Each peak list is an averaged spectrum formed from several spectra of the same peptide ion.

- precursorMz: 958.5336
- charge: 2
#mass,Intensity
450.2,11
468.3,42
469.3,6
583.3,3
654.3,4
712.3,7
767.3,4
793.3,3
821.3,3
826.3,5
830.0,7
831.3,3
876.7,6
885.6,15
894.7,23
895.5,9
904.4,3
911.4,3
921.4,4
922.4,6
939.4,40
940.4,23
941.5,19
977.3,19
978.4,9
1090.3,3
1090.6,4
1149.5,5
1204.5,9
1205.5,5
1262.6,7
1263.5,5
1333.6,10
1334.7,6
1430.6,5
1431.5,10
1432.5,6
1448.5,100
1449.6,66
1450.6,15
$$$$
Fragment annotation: 450.2 y4-H2O+, 468.3 y4+, 469.3 y4+ iso1, 583.3 y5+, 654.3 y6+, 712.3 b8+, 767.3 y7+, 826.3 b9+, 830.0 y17++, 885.6 b18++ or y18-H2O++, 894.7 y18++, 911.4 a10+, 921.4 b10-H2O+, 922.4 b10-NH3+, 939.4 b10+, 940.4 b10+ iso1, 977.3 y9+, 978.4 y9+ iso1, 1090.6 y10+, 1149.5 b12+, 1204.5 y11+, 1205.5 y11+ iso1, 1262.6 b13+, 1263.5 b13+ iso1, 1333.6 b14+, 1334.7 b14+ iso1, 1430.6 b15-H2O+, 1431.5 y14+, 1432.5 y14+ iso1, 1448.5 b15+, 1449.6 b15+ iso1
First choice: KEGGLGGINIPLLADPSHK
How sure: confident, 99%
Mods: none
Intensity explained: 88%
Cleavages seen: 10 of 18
Species: Schizosaccharomyces pombe
Order not shown by the fragments: G3-L5, G6-I8, P11-L12, P16-K19

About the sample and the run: The analysed material came from Schizosaccharomyces pombe. Fragmentation was done with CID. Fragment masses are of low resolution, good to about 0.5 m/z.